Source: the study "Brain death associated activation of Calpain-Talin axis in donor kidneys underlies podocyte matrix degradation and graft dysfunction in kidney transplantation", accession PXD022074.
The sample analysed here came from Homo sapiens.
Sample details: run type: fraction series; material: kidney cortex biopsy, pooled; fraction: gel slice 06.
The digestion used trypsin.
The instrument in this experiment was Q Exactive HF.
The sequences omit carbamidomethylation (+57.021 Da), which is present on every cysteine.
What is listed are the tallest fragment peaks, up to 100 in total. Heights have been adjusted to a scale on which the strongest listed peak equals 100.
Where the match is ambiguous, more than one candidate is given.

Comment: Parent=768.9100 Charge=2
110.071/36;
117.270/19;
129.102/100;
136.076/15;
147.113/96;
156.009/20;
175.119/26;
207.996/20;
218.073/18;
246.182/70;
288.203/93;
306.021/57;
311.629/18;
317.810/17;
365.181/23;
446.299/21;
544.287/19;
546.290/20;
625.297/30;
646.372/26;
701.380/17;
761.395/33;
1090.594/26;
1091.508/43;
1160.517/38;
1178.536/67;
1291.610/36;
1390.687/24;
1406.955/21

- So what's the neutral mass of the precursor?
  The expression (m/z − 1.00728) × 2 evaluates to 1535.805 Da.

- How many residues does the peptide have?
  A total of 13 residues.

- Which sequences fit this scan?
  RQTFIDNTDSIVK (confidence 90%)

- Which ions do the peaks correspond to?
  129.10 -> y1-H2O, 147.11 -> y1, 246.18 -> y2, 446.30 -> y4, 646.37 -> b5, 761.40 -> b6, 1091.51 -> b9, 1160.52 -> b10-H2O, 1178.54 -> b10, 1291.61 -> b11, 1390.69 -> b12

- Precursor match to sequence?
  m/z calculated: 768.9045. Resulting error: +7.2 ppm.

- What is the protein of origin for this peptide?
  Ras GTPase-activating-like protein IQGAP2 (IQGAP2, Q13576), residues 714 to 726.